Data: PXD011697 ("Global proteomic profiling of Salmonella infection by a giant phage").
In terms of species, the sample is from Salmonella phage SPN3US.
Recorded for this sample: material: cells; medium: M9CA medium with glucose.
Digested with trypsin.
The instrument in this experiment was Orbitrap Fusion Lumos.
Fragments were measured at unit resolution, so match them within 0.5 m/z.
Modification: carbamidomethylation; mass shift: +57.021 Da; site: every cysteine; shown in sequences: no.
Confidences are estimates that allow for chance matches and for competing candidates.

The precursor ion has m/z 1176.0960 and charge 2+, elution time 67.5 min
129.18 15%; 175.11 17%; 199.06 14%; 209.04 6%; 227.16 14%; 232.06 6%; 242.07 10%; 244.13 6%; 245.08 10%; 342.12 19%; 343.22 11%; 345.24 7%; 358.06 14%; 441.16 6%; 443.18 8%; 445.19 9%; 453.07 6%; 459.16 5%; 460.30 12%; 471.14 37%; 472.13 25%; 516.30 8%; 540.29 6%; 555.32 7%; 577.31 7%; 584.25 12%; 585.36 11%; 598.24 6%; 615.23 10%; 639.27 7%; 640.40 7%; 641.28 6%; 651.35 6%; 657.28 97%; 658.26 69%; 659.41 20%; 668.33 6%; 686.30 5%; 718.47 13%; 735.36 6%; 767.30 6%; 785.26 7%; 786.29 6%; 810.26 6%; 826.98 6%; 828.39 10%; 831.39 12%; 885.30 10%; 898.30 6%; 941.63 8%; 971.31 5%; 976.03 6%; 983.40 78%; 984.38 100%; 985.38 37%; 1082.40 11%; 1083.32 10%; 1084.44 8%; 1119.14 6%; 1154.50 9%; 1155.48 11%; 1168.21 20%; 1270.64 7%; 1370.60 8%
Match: (+26)-SLDELKDGSQVAVPNDPTNLGR, fairly high
Precursor error: +0.4 ppm | Backbone bonds with an ion: 12 of 21 | Observed mass: 2350.177 Da
Explained peaks: 175.11 -> y1 +R, 232.06 -> y2 +G, 345.24 -> y3 +L, 459.16 -> y4 +N, 657.28 -> y6 +PT, 983.40 -> y9 +PND, 577.31 -> y11^2+ +AV, 227.16 -> b2 +(+26)-SL, 342.12 -> b3 +D, 471.14 -> b4 +E, 584.25 -> b5 +L, 971.31 -> b9, 441.16 -> y4-H2O, 639.27 -> y6-H2O, 209.04 -> b2-H2O, 453.07 -> b4-H2O, 810.26 -> b7-NH3, 1082.40 -> b10-NH3, 199.06 -> a2, 443.18 -> a4